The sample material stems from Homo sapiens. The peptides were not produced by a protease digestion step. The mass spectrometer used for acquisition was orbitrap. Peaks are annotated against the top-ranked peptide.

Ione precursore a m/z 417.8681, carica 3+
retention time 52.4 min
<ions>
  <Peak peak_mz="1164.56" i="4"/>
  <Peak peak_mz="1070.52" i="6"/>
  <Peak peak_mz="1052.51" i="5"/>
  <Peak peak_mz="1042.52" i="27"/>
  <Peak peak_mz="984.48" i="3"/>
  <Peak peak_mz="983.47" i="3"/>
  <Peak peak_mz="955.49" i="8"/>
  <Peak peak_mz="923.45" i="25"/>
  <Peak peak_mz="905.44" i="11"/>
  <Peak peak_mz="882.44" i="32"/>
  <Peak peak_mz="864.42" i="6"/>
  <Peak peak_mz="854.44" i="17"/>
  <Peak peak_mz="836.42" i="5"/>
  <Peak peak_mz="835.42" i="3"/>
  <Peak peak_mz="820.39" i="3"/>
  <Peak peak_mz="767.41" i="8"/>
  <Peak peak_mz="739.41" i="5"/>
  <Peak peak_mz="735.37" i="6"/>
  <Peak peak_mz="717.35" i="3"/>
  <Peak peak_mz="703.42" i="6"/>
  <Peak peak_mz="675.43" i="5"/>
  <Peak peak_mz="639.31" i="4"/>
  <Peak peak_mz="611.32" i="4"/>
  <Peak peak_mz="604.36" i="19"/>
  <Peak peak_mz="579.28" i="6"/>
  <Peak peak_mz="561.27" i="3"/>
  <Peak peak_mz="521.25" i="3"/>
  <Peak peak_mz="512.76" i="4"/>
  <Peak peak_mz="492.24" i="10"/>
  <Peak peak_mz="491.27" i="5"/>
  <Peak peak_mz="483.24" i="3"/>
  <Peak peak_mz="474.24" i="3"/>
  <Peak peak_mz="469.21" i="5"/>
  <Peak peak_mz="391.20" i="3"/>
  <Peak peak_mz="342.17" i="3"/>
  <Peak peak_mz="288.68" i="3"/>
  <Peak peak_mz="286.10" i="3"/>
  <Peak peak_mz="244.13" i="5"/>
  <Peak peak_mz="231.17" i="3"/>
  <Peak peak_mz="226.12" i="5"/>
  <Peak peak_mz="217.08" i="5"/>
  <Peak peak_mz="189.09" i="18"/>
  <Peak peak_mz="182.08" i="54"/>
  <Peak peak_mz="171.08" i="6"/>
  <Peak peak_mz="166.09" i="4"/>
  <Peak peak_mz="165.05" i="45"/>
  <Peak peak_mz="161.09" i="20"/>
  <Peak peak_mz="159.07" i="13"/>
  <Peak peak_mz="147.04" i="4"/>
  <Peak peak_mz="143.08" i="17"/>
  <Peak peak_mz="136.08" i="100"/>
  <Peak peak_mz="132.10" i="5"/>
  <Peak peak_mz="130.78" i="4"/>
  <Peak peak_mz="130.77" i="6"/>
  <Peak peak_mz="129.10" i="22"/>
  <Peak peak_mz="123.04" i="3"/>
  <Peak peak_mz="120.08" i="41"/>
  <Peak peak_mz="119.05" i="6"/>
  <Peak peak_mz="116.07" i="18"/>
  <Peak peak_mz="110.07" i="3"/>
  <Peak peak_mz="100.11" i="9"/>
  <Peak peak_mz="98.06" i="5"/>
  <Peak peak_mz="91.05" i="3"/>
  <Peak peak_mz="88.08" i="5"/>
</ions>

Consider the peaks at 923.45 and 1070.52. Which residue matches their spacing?
A difference of 147.07 is observed; it matches phenylalanine (F), residue mass 147.07.

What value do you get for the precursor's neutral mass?
1250.582 Da; that is (m/z − 1.00728) times 3.

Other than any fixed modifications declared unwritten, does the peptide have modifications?
Negative.

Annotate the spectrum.
136.08 is Y immonium | 182.08 is y1 | 120.08 is F immonium | 1042.52 is a9 | 923.45 is b8 | 161.09 is a2 | 189.09 is b2 | 905.44 is b8-H2O | 492.24 is int TDKF | 171.08 is b2-H2O | 1070.52 is b9 | 579.28 is b5 | 217.08 is int TD | 1052.51 is b9-H2O | 244.13 is int DK | 1164.56 is y9 | 561.27 is b5-H2O | 820.39 is y6 | 391.20 is int DKF | 286.10 is b3-H2O

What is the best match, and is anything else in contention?
STDKFKTDFY
P(correct): 99%